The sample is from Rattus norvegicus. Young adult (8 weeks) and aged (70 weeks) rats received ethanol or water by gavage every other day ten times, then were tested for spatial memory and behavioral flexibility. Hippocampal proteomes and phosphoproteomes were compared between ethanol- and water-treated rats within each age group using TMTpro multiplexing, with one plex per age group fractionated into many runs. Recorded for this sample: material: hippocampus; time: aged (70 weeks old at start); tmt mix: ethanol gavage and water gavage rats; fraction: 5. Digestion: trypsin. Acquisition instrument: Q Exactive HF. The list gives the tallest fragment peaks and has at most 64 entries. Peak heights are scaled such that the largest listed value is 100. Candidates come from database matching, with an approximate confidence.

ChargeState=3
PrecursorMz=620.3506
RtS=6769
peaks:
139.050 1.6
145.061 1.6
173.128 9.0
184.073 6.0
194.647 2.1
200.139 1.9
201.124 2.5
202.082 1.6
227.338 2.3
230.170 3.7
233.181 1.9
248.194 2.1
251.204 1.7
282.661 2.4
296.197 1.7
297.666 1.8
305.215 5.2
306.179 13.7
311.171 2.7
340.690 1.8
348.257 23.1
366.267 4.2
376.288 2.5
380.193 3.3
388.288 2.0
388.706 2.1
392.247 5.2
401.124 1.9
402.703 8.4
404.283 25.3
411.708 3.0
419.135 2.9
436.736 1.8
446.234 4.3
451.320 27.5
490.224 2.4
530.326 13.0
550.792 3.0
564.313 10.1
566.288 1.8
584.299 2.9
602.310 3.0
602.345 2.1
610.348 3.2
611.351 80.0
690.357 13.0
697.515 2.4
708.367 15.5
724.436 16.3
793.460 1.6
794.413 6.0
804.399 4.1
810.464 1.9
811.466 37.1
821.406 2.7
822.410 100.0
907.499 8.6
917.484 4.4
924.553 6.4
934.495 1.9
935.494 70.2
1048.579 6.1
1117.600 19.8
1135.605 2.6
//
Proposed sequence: [TMTpro]-VC[Carbamidomethyl]GSNLLSIC[Carbamidomethyl]K[TMTpro] (firm, 99%)
Elemental formula: C67[13C]14H141N17[15N]4O23S2
Explained intensity: 80%
Bonds covered: 9 of 10
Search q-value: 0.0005
Observed mass: 1858.030 Da
Order not fixed by the main ion series: G3-S4
Peak annotations:
822.410  b_5
611.351  y_2
935.494  b_6
811.466  y_4
451.320  y_1
404.283  b_1
1117.600  b_8-H2O
724.436  y_3
708.367  b_4
306.179  y_2(2+)
690.357  b_4-H2O
564.313  b_2
173.128  int LS-CO
907.499  a_6
924.553  y_5
1048.579  b_7
184.073  int SN-H2O
794.413  a_5
305.215  tag ion
917.484  b_6-H2O
804.399  b_5-H2O
419.135  int C[Carbamidomethyl]GSN
1135.605  b_8
201.124  int LS
376.288  a_1
297.666  y_2-NH3(2+)
202.082  int SN
793.460  y_4-H2O
145.061  int GS